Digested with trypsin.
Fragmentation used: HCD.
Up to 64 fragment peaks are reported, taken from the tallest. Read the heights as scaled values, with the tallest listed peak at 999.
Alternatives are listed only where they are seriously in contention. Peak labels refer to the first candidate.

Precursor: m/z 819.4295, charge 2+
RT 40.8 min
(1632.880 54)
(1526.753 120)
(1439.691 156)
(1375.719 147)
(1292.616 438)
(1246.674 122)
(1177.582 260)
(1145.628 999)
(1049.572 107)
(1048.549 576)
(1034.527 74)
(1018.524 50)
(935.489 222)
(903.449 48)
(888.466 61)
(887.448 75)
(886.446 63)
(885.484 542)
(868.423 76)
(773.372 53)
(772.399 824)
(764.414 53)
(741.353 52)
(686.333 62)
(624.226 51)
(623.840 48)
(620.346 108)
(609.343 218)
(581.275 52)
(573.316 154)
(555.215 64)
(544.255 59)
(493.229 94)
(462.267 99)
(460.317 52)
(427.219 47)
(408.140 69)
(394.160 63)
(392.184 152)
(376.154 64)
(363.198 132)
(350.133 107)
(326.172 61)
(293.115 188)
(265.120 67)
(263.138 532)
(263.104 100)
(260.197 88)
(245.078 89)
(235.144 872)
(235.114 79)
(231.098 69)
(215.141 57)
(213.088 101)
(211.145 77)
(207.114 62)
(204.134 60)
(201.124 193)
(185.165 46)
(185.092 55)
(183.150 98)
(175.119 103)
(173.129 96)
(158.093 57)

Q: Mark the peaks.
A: 235.144: a2, 260.197: y2, 263.138: b2, 326.172: PLD internal, 376.154: YET-H2O internal, 392.184: b3, 394.160: YET internal, 427.219: TPLD internal, 460.317: y4, 493.229: b4, 573.316: y10++, 620.346: y5, 623.840: y11++, 935.489: y8, 1018.524: b9, 1145.628: y10, 1246.674: y11, 1375.719: y12

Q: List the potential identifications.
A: VYETPLDSLC(cam)SIIK
Posterior probability: 99%
Probably mixed in: LSFDEYIYFVSTR, 2+, precursor 820.40. Ions: 175.119: y1, 201.124: b2, 363.198: y3, 462.267: y4, 772.399: y6, 885.484: y7, 1048.549: y8, 1292.616: y10, 1439.691: y11